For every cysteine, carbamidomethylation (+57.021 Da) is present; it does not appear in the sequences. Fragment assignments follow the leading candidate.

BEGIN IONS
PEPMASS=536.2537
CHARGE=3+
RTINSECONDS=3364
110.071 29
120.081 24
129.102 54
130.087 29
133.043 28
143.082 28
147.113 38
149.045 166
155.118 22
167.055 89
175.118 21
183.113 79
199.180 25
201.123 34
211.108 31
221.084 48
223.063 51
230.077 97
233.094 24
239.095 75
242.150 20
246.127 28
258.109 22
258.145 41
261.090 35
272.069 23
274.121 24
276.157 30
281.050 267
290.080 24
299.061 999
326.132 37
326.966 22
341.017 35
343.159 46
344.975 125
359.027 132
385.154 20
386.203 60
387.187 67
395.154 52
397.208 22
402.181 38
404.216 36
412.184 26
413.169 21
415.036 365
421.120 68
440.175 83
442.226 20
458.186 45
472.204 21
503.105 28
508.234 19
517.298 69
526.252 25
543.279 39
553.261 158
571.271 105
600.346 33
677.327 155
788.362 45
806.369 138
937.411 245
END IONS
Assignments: 937.41 (y7) | 553.26 (b5-H2O) | 677.33 (y5) | 806.37 (y6) | 571.27 (b5) | 440.18 (b4-H2O) | 517.30 (y4) | 421.12 (int MEC) | 387.19 (y3-NH3) | 386.20 (y3-H2O) | 129.10 (y1-H2O) | 343.16 (int DNL) | 458.19 (b4) | 788.36 (y6-H2O) | 258.15 (y2-H2O) | 543.28 (a5) | 402.18 (int CLQ) | 147.11 (y1) | 326.13 (b3-H2O) | 404.22 (y3) | 201.12 (a2) | 211.11 (b2-H2O) | 276.16 (y2) | 130.09 (y1-NH3) | 133.04 (Imm-C(cam)) | 442.23 (int VDNL)
Peptide: EVDNLVMECLQEK
Estimated probability: 99%
Chemical formula: C66H111N17O25S2
Monoisotopic mass: 1605.7378 Da
Mass error: +0.9 ppm
Bond coverage: 9 of 12
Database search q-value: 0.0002
Protein: Upstream activation factor subunit spp27 (408520, A0A7M7R4L6)
Taxon: Apis mellifera
Neutral mass: 1605.739 Da

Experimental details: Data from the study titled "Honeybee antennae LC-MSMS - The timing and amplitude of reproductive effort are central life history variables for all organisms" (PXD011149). Species of origin: Apis mellifera. Proteolysis was carried out with trypsin. The data come from Q Exactive.